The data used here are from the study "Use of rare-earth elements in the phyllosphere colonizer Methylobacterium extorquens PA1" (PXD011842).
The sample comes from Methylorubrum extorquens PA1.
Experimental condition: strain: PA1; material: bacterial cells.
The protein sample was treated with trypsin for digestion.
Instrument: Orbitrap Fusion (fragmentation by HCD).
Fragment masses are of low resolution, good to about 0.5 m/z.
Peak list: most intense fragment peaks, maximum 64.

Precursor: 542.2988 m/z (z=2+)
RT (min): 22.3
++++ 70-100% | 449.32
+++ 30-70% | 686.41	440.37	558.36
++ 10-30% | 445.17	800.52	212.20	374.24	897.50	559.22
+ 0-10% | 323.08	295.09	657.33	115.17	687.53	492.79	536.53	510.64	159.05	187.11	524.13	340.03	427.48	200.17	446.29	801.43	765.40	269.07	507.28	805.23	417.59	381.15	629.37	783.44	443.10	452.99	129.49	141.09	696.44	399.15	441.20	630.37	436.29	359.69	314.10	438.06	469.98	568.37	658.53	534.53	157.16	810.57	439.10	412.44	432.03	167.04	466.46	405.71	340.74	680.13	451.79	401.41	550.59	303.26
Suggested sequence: VSPNGAIAAQR
How sure: confident
Chemical formula: C45H78N16O15
Calculated monoisotopic mass: 1082.5833 Da
Bonds covered: 9 of 10
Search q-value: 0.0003
From protein: Transcription-repair-coupling factor (mfd, A0AAX3WE50)
Position in protein: 110-120
Taxon: Methylorubrum extorquens
Measured neutral mass: 1082.583 Da
Peak annotations: 449.32: y9(2+); 686.41: y7; 558.36: y5; 445.17: y4; 800.52: y8; 374.24: y3; 897.50: y9; 559.22: y5 M+1; 687.53: y7 M+1; 492.79: y10(2+); 159.05: a2; 187.11: b2; 446.29: y4 M+1; 801.43: y8 M+1; 381.15: b4-17; 629.37: y6; 783.44: y8-17; 157.16: y1-18; 303.26: y2